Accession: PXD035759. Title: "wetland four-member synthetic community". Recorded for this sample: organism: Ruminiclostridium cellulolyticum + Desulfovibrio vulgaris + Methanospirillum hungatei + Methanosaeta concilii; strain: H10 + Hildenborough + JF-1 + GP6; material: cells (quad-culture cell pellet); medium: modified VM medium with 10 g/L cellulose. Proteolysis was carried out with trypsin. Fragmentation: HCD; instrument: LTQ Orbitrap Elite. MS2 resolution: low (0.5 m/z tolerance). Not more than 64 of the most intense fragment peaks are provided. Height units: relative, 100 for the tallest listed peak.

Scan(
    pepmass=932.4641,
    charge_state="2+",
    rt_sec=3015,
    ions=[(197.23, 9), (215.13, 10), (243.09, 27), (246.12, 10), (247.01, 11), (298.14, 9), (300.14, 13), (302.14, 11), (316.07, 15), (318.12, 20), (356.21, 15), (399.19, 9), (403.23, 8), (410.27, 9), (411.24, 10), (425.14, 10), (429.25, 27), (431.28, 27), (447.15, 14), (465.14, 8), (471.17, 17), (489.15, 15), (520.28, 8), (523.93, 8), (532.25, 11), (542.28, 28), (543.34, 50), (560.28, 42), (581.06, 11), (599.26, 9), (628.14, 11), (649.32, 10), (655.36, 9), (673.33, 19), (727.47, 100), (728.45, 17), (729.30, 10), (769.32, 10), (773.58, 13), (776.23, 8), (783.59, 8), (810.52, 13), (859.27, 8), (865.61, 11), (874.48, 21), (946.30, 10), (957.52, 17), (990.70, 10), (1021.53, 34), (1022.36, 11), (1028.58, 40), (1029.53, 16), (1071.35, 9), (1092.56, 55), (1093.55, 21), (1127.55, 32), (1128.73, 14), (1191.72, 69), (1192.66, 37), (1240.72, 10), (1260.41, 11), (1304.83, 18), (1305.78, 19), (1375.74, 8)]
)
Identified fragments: 727.47 is y_7, 1191.72 is y_11, 1092.56 is y_10, 543.34 is y_5, 560.28 is b_5, 1192.66 is y_11 isotope, 1021.53 is y_9, 542.28 is b_5-H2O, 429.25 is y_4-NH3, 243.09 is b_2, 874.48 is y_8, 1093.55 is y_10 isotope, 673.33 is b_6, 1304.83 is y_12, 471.17 is b_4-H2O, 728.45 is y_7 isotope, 356.21 is b_3-H2O, 489.15 is b_4, 1022.36 is y_9 isotope, 532.25 is a_5, 246.12 is y_2, 215.13 is a_2, 655.36 is b_6-H2O, 1375.74 is y_13
Candidate sequences:
1. ELMDAIVAFM[+15.9949]PSPEAVK - 0.99
Elemental formula: C83H134N18O26S2 | Precursor error: -1.2 ppm | Share of listed intensity explained: 57% | Bond coverage: 10 of 16 | Source protein: Elongation factor G (Ccel_2879, B8I873) | Residues: 265-281 | Measured neutral mass: 1862.914 Da | Residues the ladder does not order: E1-L2, M3-D4, P11-S12, P13-A15, V16-K17